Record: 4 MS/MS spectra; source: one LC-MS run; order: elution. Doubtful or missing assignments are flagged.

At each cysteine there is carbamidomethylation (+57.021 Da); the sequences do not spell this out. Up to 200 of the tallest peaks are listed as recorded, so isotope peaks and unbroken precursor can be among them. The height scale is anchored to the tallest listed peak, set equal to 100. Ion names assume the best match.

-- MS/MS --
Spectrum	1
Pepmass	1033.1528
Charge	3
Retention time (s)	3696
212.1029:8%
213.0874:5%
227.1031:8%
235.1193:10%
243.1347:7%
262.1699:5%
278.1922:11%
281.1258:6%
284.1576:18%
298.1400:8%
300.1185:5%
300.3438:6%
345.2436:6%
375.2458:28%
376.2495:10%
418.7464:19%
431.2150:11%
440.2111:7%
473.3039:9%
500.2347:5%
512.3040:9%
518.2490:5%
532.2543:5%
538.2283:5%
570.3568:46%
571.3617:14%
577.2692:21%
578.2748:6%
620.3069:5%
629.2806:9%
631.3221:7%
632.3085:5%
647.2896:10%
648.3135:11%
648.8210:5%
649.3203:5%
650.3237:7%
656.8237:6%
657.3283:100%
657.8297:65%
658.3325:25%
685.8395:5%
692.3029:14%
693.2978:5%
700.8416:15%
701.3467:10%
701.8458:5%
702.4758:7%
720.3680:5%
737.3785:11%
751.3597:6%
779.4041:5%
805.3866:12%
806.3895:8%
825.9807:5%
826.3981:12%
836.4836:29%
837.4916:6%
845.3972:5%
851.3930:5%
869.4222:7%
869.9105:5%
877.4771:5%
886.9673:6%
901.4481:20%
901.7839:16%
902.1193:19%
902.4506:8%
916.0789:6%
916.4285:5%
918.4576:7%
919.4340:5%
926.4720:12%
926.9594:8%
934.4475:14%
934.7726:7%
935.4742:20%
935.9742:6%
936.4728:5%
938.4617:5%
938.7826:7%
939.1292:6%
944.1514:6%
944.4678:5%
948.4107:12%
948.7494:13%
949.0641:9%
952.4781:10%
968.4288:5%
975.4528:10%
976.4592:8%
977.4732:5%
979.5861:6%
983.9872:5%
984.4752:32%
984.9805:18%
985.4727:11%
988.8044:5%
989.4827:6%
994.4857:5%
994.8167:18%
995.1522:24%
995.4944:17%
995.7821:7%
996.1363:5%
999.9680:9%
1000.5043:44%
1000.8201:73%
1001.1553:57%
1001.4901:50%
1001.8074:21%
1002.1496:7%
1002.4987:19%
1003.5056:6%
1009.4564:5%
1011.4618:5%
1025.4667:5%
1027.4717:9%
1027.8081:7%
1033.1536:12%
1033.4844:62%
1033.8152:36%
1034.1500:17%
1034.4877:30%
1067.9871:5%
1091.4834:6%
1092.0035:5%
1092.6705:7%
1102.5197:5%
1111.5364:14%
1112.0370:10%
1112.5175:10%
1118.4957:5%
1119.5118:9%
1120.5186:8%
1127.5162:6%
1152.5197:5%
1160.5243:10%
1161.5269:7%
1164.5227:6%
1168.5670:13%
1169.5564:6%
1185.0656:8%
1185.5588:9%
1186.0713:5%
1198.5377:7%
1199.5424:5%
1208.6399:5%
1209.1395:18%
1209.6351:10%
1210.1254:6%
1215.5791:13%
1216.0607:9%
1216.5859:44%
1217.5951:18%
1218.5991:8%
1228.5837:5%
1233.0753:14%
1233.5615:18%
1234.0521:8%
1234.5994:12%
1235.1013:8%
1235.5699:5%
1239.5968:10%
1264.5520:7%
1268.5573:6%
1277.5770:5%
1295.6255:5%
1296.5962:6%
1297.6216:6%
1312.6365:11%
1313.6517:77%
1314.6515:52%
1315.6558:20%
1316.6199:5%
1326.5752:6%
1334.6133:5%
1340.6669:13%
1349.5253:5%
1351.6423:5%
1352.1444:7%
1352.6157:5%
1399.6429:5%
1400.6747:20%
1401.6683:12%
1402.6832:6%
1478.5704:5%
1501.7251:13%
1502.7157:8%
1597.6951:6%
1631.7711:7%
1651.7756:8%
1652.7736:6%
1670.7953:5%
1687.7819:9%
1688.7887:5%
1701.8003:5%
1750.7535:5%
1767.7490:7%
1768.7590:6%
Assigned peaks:
262.1699 y(2)-NH3
298.1400 b(3)
473.3039 y(4)
532.2543 b(5)
570.3568 y(5)
571.3617 y(5) M+1
631.3221 b(6)
702.4758 y(6)
825.9807 y(14)-H3PO4++
979.5861 y(8)
1000.5043 prec-H3PO4+++
1027.4717 prec-NH3+++
1027.8081 prec-NH3+++ M+1
1033.1536 prec+++
1067.9871 b(19)-H3PO4++
1092.6705 y(9)
1215.5791 b(21)-H3PO4++
1264.5520 b(21)++
1312.6365 b(23)-H3PO4++
1349.5253 b(12)
1352.6157 b(23)-H2O++
1400.6747 y(23)++
1478.5704 b(13)
Putative peptide: APEPHVEEDDDDELDS[Phospho]K[Label:2H(4)]LNYK[Label:2H(4)]PPPQK[Label:2H(4)]
Reliability: probable, 90%

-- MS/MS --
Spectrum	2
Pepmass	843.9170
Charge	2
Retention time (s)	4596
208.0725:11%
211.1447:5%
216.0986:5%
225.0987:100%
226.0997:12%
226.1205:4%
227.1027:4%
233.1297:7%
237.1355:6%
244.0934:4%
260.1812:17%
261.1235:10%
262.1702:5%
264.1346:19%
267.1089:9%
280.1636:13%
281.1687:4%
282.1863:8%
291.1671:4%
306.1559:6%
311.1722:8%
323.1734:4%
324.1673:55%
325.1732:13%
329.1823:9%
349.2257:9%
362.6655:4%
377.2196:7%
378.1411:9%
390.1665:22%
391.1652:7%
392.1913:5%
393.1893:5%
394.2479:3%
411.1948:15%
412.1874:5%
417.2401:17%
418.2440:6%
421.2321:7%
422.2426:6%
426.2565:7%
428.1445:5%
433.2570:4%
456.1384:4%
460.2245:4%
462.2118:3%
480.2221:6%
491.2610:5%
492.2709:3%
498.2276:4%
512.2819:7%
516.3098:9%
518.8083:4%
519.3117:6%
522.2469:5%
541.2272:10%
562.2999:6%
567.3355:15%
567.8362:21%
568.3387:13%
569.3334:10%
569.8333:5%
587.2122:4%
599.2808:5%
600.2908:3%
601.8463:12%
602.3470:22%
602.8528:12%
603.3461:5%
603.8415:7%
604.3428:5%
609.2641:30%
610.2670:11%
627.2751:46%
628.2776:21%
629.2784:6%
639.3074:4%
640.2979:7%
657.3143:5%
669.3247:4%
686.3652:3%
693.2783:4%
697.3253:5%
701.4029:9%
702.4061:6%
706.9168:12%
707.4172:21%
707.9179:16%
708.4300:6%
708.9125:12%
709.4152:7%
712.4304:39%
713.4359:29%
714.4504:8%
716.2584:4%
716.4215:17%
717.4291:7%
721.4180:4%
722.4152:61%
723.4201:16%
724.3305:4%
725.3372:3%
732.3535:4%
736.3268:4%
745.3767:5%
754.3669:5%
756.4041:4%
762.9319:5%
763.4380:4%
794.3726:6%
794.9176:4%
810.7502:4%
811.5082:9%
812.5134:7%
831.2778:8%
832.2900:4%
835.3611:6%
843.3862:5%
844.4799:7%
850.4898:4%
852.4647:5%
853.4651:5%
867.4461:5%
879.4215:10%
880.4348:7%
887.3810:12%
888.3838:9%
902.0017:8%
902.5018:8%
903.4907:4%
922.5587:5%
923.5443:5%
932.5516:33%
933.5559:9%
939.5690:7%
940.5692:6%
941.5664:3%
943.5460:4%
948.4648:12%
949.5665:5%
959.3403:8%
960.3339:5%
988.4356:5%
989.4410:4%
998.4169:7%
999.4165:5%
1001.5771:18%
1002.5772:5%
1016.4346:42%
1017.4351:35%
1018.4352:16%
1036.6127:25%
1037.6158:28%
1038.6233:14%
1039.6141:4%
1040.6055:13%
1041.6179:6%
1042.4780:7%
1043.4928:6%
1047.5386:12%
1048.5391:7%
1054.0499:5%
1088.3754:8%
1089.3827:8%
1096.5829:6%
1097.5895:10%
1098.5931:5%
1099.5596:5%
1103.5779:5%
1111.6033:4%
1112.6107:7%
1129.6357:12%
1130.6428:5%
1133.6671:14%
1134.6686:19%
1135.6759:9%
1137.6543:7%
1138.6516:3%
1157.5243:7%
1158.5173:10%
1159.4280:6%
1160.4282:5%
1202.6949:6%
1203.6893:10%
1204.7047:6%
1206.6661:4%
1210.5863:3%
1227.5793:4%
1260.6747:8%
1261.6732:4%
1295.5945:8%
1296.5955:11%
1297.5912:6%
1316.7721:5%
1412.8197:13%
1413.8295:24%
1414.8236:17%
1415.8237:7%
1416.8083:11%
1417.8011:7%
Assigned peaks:
282.1863 y(2)
311.1722 b(3)-H2O
329.1823 b(3)
460.2245 b(4)
512.2819 y(4)
722.4152 y(6)
723.4201 y(6) M+1
867.4461 b(8)-H3PO4
932.5516 y(8)
933.5559 y(8) M+1
1001.5771 y(9)-H3PO4
1002.5772 y(9)-H3PO4 M+1
1099.5596 y(9)
1129.6357 y(10)-H3PO4
1130.6428 y(10)-H3PO4 M+1
1158.5173 b(10)-NH3
1210.5863 y(10)-NH3
1260.6747 y(11)-H3PO4
1261.6732 y(11)-H3PO4 M+1
Putative peptide: LSQMQS[Phospho]PIPLTETR[Label:13C(6)]
Reliability: probable, 90%

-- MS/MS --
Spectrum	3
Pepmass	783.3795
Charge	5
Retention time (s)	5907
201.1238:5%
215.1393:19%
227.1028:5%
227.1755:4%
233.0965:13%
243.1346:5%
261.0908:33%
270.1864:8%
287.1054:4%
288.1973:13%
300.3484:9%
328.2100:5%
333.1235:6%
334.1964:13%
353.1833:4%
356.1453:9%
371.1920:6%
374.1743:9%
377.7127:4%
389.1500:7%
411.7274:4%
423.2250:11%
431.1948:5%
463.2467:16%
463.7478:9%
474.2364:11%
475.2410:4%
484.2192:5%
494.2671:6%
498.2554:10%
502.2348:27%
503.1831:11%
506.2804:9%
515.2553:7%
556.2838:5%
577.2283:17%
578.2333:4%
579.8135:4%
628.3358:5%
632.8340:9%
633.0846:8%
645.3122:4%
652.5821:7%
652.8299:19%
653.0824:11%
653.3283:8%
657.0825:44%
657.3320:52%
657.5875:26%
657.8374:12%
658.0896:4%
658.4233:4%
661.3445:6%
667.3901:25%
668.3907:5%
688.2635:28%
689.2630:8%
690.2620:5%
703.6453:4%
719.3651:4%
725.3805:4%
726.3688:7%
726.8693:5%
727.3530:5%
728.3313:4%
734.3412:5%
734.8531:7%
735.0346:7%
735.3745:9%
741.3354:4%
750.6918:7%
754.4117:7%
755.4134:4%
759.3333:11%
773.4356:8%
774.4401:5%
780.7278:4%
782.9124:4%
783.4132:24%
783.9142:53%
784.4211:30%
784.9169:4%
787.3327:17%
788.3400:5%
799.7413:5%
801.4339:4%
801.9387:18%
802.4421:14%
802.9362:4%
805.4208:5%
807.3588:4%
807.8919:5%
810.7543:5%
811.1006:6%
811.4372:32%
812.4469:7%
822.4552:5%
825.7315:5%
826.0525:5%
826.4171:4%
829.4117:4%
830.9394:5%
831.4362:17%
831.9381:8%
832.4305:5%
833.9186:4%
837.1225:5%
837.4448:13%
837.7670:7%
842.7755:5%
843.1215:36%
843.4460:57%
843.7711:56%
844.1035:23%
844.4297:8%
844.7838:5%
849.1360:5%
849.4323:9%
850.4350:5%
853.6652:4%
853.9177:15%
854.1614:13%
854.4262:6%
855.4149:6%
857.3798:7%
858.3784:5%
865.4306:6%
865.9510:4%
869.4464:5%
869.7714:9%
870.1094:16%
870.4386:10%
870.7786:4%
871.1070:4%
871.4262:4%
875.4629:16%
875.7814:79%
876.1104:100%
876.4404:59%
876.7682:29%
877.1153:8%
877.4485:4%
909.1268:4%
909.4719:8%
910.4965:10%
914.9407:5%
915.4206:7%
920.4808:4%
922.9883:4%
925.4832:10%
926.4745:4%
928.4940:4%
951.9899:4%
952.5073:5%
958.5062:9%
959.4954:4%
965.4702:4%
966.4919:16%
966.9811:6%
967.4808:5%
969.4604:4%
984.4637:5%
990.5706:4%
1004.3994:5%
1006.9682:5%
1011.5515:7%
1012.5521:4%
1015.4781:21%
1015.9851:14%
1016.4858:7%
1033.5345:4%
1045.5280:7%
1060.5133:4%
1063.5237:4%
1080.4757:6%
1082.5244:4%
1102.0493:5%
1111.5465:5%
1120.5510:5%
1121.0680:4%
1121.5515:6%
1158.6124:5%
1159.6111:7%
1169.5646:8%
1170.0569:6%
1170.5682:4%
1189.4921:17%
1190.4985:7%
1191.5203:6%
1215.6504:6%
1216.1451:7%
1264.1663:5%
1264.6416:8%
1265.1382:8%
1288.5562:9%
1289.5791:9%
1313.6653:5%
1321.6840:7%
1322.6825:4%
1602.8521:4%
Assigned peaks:
233.0965 a(2)
261.0908 b(2)
270.1864 y(2)-H2O
288.1973 y(2)
333.1235 int M[Oxidation]GQ
356.1453 int PEE
371.1920 int ELGA
374.1743 b(3)
423.2250 int PPLD
431.1948 b(4)
474.2364 a(5)
475.2410 a(5) M+1
484.2192 b(5)-H2O
502.2348 b(5)
503.1831 int PEEM[Oxidation]
506.2804 y(9)++
579.8135 y(10)++
652.8299 y(11)-NH3++
653.3283 y(11)-NH3++ M+1
661.3445 y(11)++
688.2635 int PEEM[Oxidation]GQ
689.2630 int PEEM[Oxidation]GQ M+1
690.2620 int PEEM[Oxidation]GQ M+2
728.3313 b(7)
735.0346 y(19)+++
735.3745 y(19)+++ M+1
773.4356 y(7)
774.4401 y(7) M+1
801.9387 y(14)++
802.4421 y(14)++ M+1
857.3798 b(8)
858.3784 b(8) M+1
875.7814 y(23)+++
876.1104 y(23)+++ M+1
876.4404 y(23)+++ M+2
876.7682 y(23)+++ M+3
910.4965 y(8)
928.4940 y(17)-H3PO4++
1004.3994 b(9)
1011.5515 y(9)
1012.5521 y(9) M+1
1102.0493 y(19)++
1158.6124 y(10)
1189.4921 b(11)
1190.4985 b(11) M+1
1215.6504 y(22)-H3PO4++
1216.1451 y(22)-H3PO4++ M+1
1264.1663 y(23)-H3PO4++
1264.6416 y(22)++
1265.1382 y(22)++ M+1
1288.5562 b(12)
1321.6840 y(11)
1322.6825 y(11) M+1
1602.8521 y(14)
Putative peptide: MELGAPEEM[Oxidation]GQVPPLDSR[Label:13C(6)]PSS[Phospho]PALYFTHDASLVHK[Label:2H(4)]
Reliability: uncertain, 60%
Alternative assignments: MELGAPEEM[Oxidation]GQVPPLDS[Phospho]R[Label:13C(6)]PSSPALYFTHDASLVHK[Label:2H(4)] (outside chance, 20%); MELGAPEEM[Oxidation]GQVPPLDSR[Label:13C(6)]PS[Phospho]SPALYFTHDASLVHK[Label:2H(4)] (outside chance, 15%)

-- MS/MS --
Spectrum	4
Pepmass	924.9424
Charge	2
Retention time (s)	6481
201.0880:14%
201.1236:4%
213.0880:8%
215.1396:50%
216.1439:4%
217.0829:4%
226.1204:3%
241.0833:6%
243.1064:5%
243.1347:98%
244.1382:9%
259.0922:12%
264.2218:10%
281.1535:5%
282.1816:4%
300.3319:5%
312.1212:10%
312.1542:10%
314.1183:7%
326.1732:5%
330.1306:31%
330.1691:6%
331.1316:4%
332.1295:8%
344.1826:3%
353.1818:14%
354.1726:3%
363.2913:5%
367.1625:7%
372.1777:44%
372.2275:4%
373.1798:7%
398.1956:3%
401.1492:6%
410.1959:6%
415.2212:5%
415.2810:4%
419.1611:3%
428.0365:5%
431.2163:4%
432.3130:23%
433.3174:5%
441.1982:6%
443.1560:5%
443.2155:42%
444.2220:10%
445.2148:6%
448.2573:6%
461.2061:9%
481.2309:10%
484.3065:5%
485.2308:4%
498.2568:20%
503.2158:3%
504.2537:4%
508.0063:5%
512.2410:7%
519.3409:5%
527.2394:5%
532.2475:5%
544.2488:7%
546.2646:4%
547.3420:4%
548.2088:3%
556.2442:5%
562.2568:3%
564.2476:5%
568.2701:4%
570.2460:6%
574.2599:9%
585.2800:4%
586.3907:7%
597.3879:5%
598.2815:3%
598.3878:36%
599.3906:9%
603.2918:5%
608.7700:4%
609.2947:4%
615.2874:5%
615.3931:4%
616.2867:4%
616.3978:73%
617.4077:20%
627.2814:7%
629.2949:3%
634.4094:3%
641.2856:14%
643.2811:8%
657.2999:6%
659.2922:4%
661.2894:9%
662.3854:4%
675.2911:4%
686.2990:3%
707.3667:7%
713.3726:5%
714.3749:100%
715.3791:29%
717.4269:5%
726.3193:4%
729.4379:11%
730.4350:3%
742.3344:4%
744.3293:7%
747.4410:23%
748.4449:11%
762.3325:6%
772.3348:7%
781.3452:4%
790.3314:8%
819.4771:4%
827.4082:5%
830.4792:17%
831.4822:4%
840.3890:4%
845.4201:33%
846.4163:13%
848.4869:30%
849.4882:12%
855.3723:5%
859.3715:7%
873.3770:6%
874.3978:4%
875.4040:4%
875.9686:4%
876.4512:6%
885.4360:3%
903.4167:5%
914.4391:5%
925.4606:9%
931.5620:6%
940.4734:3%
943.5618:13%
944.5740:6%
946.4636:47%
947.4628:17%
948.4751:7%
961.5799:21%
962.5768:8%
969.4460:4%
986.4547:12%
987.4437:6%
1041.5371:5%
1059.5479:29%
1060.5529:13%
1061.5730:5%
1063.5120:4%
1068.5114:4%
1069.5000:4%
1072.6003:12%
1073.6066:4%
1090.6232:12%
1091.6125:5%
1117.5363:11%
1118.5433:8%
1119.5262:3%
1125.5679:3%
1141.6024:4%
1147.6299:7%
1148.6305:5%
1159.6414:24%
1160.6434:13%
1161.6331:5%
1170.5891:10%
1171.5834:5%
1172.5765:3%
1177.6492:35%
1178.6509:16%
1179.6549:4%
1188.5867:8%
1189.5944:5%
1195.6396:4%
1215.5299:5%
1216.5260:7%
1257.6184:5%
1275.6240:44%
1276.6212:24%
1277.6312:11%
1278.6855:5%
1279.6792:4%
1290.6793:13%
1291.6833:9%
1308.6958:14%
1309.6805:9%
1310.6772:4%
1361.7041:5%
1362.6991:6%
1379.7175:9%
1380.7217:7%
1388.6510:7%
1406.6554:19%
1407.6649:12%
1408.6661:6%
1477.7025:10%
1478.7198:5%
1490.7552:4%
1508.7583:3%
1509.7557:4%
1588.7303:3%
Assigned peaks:
201.0880 int EA
215.1396 a(2)
216.1439 a(2) M+1
217.0829 int SE
241.0833 int EE-H2O
243.1347 b(2)
244.1382 b(2) M+1
259.0922 int EE
264.2218 y(2)
312.1212 int EEA-H2O
312.1542 int SEL-H2O
314.1183 int EAM-H2O
330.1306 int EEA
330.1691 int SEL
331.1316 int EEA M+1
332.1295 int EAM
344.1826 a(3)
363.2913 y(3)
372.1777 b(3)
373.1798 b(3) M+1
415.2212 a(4)
419.1611 int EAMS
431.2163 int SELT
432.3130 y(4)-H3PO4
433.3174 y(4)-H3PO4 M+1
443.2155 b(4)
444.2220 b(4) M+1
461.2061 int MSEL
519.3409 y(5)-H3PO4
546.2646 a(5)
556.2442 b(5)-H2O
564.2476 int PSS[Phospho]VL
574.2599 b(5)
616.3978 y(6)-H3PO4
643.2811 b(6)-H2O
661.2894 b(6)
714.3749 y(6)
715.3791 y(6) M+1
747.4410 y(7)-H3PO4
748.4449 y(7)-H3PO4 M+1
762.3325 a(7)
790.3314 b(7)
827.4082 y(7)-H2O
845.4201 y(7)
846.4163 y(7) M+1
848.4869 y(8)-H3PO4
849.4882 y(8)-H3PO4 M+1
903.4167 b(8)
946.4636 y(8)
947.4628 y(8) M+1
961.5799 y(9)-H3PO4
962.5768 y(9)-H3PO4 M+1
986.4547 b(9)-H2O
1041.5371 y(9)-H2O
1059.5479 y(9)
1060.5529 y(9) M+1
1090.6232 y(10)-H3PO4
1170.5891 y(10)-H2O
1171.5834 y(10)-H2O M+1
1172.5765 y(10)-H2O M+2
1177.6492 y(11)-H3PO4
1178.6509 y(11)-H3PO4 M+1
1179.6549 y(11)-H3PO4 M+2
1188.5867 y(10)
1189.5944 y(10) M+1
1257.6184 y(11)-H2O
1275.6240 y(11)
1276.6212 y(11) M+1
1277.6312 y(11) M+2
1308.6958 y(12)-H3PO4
1379.7175 y(13)-H3PO4
1380.7217 y(13)-H3PO4 M+1
1388.6510 y(12)-H2O
1406.6554 y(12)
1407.6649 y(12) M+1
1408.6661 y(12) M+2
1477.7025 y(13)
1508.7583 y(14)-H3PO4
1509.7557 y(14)-H3PO4 M+1
1588.7303 y(14)-H2O
Putative peptide: LEEAMSELTMPSS[Phospho]VLK[Label:2H(4)]
Reliability: probable, 95%
Alternative assignments: LEEAMSELTMPS[Phospho]SVLK[Label:2H(4)] (outside chance, 5%)

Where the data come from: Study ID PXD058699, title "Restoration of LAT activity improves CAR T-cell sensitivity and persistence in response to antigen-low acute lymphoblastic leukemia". Biological source: Homo sapiens. Sample conditions: strain: Jurkat (CD22BBz CAR clone) co-incubated with NALM6; material: cells; time: 15 min co-incubation; extract: phosphopeptides (TiO2 and Fe-NTA enrichment); fraction: high pH fraction 11. The proteins underwent trypsin digestion. Spectra were acquired by HCD fragmentation; the instrument was Q Exactive HF-X.